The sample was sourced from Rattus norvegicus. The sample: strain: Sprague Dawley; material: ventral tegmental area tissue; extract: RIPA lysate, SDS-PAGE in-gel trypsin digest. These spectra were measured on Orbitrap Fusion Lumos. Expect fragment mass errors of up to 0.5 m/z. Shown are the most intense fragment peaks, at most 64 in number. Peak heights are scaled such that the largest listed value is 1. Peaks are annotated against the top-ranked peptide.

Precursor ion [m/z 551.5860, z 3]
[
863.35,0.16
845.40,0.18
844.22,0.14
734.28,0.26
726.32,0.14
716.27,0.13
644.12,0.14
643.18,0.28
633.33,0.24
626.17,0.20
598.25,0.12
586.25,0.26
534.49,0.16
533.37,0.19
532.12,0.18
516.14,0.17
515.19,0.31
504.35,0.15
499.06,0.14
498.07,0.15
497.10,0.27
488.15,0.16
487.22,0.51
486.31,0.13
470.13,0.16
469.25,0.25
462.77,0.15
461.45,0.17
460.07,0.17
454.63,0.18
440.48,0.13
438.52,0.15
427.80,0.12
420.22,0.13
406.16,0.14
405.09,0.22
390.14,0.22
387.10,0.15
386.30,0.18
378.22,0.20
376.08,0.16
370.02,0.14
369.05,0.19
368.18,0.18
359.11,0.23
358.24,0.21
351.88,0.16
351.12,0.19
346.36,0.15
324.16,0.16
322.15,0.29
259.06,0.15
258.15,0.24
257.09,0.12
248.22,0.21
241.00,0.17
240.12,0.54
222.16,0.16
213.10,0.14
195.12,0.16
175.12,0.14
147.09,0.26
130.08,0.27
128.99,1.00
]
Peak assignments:
mz,ion
147.09,y1
248.22,y2
376.08,y3
504.35,y4
633.33,y5
734.28,y6
863.35,y7
257.09,b2
386.30,b3
515.19,b4
258.15,b4++
643.18,b5
322.15,b5++
460.07,b7++
240.12,b2-NH3
128.99,y1-H2O or b2++
358.24,a3 or y3-H2O
368.18,b3-H2O or y6++
487.22,y4-NH3 or a4
644.12,b5 iso1
Candidate peptides: {"KQEEQM(+15.99)ETEQQTK": "confident, 99%"}
Modified residues: oxidation on M6 | Molecular formula: C65H109N19O29S | Mass error: +0.1 ppm | Matched intensity: 43% | Cleavages seen: 11 of 12 | Species: Rattus norvegicus | Neutral mass: 1651.736 Da